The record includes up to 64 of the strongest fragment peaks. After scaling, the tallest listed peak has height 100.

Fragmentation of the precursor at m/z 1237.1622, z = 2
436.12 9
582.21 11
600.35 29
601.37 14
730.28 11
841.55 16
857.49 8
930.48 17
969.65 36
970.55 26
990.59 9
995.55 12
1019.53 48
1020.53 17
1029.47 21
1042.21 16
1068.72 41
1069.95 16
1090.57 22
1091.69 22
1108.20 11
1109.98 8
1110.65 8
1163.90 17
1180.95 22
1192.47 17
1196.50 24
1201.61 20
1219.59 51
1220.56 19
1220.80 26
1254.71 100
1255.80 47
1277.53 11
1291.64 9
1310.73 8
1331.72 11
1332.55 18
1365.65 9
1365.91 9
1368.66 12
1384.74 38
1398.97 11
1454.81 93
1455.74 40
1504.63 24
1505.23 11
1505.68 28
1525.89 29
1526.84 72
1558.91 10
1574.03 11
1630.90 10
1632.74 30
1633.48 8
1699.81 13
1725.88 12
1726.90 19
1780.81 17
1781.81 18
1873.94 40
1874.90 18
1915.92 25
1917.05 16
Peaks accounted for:
y5	600.35
y7	841.55
y8	969.65
y9	1068.72
y11	1254.71
y13	1454.81
y14	1525.89
y16	1725.88
b6	601.37
b10	1019.53
b11	1090.57
b12	1219.59
b15	1504.63
b16	1632.74
b18	1873.94
b9-H2O	930.48
b12-H2O or y22++	1201.61
y8 isotope	970.55
b10 isotope	1020.53
b12 isotope	1220.56
y11 isotope	1255.80
y13 isotope	1455.74
b18 isotope	1874.90
Sequences that fit:
1. ASLESLFEAAAEGEVQQLNLLIK - very high, 99%
Modified residues: none; Molecular formula: C110H181N27O37; Calculated monoisotopic mass: 2472.3112 Da; Mass error: -0.5 ppm; Intensity explained: 54%; Backbone bonds with an ion: 10 of 22; From protein: Translation initiation factor IF-2 (infB, A0A1E7YJR0); Organism: Acidithiobacillus caldus; Observed mass: 2472.310 Da

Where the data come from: Sample source (organism): Acidithiobacillus caldus. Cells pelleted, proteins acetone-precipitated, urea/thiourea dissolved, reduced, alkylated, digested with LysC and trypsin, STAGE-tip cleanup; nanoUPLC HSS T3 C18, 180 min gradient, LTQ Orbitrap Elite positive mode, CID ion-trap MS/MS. The sample: material: planktonic cells. Protein digestion was performed with trypsin. The spectra were recorded on LTQ Orbitrap Elite. Low-resolution MS/MS; allow 0.5 m/z on fragment masses.